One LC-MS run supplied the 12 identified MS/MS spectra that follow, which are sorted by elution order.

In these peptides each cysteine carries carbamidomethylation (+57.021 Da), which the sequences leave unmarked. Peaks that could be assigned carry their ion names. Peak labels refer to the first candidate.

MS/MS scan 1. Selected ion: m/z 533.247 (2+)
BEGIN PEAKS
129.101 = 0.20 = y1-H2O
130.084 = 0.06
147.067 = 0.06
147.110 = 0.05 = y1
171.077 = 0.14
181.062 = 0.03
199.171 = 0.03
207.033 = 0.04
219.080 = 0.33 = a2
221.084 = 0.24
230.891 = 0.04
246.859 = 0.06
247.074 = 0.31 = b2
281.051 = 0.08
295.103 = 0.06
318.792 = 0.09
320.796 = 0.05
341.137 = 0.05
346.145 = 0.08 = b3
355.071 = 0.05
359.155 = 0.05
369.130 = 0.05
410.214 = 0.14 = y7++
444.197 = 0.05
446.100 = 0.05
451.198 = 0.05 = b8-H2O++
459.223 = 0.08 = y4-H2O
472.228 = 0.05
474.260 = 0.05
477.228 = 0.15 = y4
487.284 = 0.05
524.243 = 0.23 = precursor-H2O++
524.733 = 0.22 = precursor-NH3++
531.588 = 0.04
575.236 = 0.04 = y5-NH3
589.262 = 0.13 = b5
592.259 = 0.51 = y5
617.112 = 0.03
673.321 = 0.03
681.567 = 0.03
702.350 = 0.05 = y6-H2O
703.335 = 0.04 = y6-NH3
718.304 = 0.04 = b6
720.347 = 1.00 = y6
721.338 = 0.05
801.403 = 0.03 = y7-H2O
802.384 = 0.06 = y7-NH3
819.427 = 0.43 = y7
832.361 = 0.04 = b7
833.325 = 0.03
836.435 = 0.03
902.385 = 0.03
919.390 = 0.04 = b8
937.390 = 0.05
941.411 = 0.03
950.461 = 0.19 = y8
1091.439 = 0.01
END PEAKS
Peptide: DMVKDENSK (near certain)

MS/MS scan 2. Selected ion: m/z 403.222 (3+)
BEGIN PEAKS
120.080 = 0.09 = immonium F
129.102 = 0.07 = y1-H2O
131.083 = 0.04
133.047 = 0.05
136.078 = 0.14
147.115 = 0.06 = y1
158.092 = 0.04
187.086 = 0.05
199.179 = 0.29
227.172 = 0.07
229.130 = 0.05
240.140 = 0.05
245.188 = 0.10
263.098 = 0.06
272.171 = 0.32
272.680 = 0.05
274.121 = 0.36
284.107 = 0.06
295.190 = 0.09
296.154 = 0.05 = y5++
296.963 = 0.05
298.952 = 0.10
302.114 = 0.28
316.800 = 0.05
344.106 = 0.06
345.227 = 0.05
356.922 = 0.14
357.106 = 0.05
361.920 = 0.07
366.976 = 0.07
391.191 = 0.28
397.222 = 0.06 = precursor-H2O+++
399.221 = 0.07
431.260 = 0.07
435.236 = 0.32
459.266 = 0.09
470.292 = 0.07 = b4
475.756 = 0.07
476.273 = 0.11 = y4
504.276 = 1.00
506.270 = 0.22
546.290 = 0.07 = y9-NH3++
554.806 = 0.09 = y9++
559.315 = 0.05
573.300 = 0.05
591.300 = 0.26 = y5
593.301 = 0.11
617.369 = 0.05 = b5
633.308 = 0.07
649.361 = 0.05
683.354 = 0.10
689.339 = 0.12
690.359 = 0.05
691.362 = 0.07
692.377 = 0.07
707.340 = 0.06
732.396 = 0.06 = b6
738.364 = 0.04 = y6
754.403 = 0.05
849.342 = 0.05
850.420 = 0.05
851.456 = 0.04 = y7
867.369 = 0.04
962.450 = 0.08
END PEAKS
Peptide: VKELFDSIEK (very likely)

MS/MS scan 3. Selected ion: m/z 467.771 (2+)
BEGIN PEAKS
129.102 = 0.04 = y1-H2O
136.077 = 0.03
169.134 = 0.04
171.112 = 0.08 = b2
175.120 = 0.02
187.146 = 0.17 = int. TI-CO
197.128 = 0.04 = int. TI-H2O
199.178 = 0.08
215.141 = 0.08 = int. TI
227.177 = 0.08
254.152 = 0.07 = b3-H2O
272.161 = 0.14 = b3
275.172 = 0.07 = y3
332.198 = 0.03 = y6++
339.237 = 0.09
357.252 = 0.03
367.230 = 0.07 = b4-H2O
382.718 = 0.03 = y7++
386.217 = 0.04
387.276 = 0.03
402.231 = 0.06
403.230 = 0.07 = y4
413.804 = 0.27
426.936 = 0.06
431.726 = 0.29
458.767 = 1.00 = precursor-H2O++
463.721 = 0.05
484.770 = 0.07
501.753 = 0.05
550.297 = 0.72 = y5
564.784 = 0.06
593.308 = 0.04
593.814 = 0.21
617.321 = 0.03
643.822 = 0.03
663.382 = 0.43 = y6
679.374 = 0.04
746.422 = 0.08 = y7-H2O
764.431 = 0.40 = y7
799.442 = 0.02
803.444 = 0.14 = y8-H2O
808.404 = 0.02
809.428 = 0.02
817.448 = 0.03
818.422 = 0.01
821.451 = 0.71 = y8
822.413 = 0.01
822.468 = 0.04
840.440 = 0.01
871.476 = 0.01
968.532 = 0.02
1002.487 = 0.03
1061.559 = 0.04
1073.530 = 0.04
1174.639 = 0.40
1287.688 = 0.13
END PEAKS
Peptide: LGTIFQGAK (near certain)

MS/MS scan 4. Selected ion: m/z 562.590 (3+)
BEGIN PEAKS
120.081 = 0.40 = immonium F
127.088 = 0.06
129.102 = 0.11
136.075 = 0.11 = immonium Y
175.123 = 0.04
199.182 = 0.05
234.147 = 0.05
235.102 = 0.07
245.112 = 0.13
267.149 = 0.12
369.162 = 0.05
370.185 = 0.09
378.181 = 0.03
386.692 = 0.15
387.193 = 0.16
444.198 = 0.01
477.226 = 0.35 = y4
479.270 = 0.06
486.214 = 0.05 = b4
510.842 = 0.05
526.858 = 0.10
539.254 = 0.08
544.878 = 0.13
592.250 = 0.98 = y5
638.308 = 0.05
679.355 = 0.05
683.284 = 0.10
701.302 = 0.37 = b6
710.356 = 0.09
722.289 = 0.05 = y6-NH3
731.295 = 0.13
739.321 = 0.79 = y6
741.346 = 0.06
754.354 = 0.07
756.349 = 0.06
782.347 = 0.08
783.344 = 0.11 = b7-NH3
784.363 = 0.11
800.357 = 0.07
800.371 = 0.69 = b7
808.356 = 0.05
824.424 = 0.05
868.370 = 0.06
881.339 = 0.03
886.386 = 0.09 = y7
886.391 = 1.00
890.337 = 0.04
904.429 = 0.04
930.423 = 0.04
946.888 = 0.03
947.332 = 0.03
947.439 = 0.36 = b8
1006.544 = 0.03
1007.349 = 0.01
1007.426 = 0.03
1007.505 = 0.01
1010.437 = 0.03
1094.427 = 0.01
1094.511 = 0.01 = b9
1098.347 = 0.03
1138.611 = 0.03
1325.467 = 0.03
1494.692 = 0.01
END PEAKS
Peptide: YANHNTVFFDGNMR (very likely)

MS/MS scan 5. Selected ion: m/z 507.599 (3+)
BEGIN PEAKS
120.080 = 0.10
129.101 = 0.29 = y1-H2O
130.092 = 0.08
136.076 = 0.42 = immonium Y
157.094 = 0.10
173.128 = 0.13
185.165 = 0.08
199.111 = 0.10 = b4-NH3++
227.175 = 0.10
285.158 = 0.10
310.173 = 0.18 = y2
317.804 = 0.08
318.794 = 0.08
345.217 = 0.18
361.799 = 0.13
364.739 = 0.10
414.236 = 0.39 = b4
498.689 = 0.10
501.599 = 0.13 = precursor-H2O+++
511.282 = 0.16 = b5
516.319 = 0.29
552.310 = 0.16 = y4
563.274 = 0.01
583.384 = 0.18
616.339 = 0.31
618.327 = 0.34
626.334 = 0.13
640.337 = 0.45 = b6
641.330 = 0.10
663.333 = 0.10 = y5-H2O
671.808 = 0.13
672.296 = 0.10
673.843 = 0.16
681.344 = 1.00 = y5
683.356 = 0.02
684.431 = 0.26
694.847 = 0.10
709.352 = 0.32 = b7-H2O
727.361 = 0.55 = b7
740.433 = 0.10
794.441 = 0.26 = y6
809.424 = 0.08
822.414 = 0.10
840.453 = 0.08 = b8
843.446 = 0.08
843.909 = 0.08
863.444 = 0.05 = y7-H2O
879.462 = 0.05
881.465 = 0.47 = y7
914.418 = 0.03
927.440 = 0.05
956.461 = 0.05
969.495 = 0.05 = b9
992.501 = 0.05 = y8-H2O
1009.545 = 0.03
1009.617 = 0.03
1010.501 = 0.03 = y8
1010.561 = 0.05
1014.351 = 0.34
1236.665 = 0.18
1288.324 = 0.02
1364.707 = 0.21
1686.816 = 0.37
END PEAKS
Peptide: KGVEPESIEELYK (near certain)

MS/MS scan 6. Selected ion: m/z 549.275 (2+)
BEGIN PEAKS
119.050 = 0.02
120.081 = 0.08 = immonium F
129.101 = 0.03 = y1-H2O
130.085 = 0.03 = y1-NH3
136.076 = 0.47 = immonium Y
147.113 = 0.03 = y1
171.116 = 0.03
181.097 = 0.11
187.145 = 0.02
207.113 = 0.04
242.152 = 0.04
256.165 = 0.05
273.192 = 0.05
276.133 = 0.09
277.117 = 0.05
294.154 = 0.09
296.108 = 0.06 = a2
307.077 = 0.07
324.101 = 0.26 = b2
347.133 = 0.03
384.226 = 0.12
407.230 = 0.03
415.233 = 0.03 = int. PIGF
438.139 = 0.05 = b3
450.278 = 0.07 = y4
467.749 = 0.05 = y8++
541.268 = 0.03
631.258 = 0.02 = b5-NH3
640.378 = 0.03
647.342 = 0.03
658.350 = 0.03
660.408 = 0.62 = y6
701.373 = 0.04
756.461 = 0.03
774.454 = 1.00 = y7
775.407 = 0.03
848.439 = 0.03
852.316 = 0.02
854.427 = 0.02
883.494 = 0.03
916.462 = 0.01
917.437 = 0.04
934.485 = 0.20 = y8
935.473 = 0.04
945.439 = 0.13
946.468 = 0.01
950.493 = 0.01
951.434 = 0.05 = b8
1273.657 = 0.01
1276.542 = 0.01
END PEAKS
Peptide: YCNPIGFVK (near certain)

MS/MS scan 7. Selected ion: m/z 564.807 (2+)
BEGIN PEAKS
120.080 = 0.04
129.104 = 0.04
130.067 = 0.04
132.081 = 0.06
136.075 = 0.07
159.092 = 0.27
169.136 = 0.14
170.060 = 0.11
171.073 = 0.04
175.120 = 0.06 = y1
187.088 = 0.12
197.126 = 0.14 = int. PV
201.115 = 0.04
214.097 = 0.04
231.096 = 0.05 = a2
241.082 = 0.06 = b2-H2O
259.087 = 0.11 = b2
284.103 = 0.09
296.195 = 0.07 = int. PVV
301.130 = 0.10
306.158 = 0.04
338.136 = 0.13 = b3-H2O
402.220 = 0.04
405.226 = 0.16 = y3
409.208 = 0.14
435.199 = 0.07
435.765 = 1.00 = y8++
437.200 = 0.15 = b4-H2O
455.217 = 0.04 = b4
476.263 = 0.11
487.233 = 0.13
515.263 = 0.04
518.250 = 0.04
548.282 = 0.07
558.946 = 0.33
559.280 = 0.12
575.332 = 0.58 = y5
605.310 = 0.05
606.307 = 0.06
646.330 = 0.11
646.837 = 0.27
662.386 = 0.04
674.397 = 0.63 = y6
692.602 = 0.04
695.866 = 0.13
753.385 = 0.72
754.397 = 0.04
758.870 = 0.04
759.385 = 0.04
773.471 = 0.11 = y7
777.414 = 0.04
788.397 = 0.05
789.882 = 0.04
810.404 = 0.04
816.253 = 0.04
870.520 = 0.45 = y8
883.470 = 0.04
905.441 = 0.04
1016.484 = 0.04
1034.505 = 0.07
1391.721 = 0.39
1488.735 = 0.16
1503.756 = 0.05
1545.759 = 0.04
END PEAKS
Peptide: EEPVVGIMVR (near certain)

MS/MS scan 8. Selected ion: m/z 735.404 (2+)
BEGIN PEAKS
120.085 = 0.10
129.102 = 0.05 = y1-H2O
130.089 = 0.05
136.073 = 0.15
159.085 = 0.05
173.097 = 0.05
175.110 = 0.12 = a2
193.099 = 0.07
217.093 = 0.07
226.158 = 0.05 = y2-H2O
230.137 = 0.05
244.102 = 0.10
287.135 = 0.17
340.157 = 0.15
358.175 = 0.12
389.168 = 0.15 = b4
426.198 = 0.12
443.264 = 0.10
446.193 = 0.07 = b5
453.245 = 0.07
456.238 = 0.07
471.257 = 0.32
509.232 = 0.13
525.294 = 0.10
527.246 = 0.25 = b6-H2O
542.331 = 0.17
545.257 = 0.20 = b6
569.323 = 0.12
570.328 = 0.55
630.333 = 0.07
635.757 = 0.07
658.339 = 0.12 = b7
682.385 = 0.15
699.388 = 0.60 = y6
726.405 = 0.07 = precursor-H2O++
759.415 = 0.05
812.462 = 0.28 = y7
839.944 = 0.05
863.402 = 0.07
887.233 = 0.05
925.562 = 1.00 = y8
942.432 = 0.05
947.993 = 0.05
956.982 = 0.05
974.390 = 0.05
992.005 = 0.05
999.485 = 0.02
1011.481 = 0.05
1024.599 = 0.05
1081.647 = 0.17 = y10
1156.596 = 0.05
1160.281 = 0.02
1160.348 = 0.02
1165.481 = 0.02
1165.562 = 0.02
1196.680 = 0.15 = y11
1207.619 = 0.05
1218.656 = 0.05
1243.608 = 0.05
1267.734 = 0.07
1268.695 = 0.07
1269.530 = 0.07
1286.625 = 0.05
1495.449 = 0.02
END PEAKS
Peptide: TTADGVILPVCVPK (very likely)

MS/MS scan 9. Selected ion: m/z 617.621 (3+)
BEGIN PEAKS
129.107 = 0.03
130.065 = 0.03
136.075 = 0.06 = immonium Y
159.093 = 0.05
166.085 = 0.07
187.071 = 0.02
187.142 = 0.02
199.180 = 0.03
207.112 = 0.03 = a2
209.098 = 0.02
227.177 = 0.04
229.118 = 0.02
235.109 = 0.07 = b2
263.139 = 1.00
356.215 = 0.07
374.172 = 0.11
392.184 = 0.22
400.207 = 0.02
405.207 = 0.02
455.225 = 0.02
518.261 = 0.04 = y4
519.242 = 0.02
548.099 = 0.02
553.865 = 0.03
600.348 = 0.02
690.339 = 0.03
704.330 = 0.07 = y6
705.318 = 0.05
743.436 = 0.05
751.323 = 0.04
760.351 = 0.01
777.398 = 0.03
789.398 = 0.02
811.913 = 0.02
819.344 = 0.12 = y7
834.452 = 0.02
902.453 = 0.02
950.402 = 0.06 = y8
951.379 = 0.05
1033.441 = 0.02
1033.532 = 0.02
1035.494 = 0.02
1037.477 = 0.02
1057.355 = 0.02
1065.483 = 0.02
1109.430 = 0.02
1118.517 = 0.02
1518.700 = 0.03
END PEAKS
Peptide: AYVPVEELMDGEEVDR (very likely)

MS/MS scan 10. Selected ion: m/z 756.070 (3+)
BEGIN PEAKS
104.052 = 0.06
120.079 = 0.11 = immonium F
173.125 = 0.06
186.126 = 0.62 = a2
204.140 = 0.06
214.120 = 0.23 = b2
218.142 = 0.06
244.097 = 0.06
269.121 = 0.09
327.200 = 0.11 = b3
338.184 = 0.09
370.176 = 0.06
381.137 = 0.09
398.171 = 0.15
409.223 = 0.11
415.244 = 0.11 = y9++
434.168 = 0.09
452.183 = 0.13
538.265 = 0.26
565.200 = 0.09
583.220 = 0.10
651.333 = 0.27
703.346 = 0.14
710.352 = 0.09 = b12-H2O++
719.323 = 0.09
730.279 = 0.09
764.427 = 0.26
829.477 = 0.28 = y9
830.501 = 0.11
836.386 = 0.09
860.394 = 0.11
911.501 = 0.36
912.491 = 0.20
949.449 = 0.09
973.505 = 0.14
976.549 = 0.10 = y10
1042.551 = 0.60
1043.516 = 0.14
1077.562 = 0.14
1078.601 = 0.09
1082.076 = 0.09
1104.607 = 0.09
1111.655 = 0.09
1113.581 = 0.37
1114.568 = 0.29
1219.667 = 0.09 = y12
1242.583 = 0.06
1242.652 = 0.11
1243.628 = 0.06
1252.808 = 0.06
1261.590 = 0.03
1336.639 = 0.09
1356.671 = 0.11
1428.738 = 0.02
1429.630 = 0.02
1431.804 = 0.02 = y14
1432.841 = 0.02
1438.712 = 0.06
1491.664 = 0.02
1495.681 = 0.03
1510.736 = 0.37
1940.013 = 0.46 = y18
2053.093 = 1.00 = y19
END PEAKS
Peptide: NVIDTYEVLDKFPGASLVGTK (very likely)

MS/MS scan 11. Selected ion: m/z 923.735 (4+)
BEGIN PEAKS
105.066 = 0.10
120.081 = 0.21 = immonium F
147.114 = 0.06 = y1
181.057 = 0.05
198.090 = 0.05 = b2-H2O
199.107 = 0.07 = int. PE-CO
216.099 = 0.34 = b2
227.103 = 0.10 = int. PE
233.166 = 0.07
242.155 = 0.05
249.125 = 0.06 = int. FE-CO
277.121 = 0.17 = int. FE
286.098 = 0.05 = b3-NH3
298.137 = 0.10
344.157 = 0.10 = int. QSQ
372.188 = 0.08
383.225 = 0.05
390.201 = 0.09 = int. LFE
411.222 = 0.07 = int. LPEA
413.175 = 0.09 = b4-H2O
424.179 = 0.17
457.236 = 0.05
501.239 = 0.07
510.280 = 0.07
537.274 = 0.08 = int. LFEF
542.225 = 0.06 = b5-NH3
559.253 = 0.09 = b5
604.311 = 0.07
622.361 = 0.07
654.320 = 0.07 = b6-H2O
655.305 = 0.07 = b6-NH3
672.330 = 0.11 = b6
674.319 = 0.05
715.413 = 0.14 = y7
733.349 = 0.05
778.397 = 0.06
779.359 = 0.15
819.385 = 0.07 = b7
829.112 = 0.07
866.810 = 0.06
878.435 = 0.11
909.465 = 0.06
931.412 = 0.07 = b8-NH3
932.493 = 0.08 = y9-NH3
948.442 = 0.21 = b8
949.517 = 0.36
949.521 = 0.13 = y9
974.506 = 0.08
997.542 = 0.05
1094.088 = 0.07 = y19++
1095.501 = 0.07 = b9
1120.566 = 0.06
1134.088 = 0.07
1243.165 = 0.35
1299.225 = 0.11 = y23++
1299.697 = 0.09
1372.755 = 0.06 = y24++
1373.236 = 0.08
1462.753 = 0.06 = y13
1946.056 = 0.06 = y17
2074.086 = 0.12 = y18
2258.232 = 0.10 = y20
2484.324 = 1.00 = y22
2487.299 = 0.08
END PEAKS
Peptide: SQSQQLFEFLPEAIQEQLLLERDPHGNVQVAK (very likely)

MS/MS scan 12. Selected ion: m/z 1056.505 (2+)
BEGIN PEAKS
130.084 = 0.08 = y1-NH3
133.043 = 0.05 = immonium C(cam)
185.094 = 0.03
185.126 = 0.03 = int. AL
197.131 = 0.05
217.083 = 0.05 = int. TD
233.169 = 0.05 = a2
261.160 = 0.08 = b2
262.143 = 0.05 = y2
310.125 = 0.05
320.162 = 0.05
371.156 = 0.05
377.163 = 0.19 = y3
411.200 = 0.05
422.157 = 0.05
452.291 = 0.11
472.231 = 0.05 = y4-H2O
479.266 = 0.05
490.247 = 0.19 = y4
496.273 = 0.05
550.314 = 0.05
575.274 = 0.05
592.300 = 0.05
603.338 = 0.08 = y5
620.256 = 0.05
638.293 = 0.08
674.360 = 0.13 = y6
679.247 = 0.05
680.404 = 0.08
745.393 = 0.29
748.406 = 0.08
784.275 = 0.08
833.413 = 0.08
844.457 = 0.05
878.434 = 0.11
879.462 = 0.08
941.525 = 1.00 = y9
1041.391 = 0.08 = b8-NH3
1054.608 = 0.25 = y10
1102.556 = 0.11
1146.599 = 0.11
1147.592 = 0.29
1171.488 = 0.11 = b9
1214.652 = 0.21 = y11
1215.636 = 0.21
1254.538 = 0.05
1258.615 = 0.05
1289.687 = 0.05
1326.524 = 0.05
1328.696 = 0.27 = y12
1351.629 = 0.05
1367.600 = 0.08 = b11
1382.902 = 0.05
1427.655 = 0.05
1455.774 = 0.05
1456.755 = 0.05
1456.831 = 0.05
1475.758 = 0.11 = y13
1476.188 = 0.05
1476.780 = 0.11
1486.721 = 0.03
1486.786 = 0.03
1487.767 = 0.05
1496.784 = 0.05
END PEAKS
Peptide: IFTDCFNCLPVAALIDDK (near certain)

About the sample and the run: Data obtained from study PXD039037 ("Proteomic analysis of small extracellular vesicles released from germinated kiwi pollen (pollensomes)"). The specimen is from Actinidia chinensis. Sample conditions: material: extracellular vesicles from pollen; treatment: germinated pollen; medium: germination medium (10% sucrose, boric acid, calcium nitrate). Proteins were cut into peptides with trypsin. The instrument was TripleTOF 6600.